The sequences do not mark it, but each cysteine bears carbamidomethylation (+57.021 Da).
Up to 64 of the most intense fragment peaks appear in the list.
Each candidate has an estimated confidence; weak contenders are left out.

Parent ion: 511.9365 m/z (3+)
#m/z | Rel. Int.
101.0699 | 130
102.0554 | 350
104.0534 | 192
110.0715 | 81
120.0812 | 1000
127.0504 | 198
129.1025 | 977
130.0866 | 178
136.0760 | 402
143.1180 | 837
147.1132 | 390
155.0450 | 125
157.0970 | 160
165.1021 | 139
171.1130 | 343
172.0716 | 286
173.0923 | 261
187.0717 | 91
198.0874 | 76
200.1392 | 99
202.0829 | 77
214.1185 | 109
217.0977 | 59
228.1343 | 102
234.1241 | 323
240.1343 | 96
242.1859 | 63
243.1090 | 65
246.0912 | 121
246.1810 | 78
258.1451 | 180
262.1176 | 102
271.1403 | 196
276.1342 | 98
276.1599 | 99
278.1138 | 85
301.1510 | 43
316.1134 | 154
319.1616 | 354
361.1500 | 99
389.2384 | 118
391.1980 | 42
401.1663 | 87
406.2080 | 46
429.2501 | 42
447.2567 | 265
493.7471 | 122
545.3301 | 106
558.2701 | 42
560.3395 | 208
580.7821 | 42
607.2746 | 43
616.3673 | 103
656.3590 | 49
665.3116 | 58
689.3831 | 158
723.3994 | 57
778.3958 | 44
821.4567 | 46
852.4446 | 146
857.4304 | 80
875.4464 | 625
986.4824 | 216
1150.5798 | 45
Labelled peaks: 147.1132 -> y1+ +K; 319.1616 -> y3+ +GD; 447.2567 -> y4+ +K; 560.3395 -> y5+ +I; 689.3831 -> y6+ +E; 875.4464 -> y8+ +GE; 1150.5798 -> y10+ +FQ; 171.1130 -> b2+ +LG; 129.1025 -> y1-H2O+; 130.0866 -> y1-NH3+; 301.1510 -> y3-H2O+; 429.2501 -> y4-H2O+; 857.4304 -> y8-H2O+; 986.4824 -> y9-NH3+; 493.7471 -> y9-NH3++; 143.1180 -> a2+; 242.1859 -> a3+; 157.0970 -> internal GV; 187.0717 -> internal GE; 214.1185 -> internal VN; 234.1241 -> internal NF-CO; 262.1176 -> internal NF; 271.1403 -> internal GVN; 276.1342 -> internal FQ; 316.1134 -> internal GEE; 101.0699 -> Imm-Q; 102.0554 -> Imm-E; 120.0812 -> Imm-F
First choice: LGVNFQGEEIKGDK
Match confidence: high, 99%
Modified residues: none | Formula: C67H108N18O23 | Mass error: +2.7 ppm | Observed mass: 1532.788 Da

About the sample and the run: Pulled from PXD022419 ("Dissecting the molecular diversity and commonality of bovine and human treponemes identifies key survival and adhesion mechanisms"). Conditions of this sample: organism: Treponema pedis; material: cell pellet. Digestion protease: trypsin. Run on Q Exactive.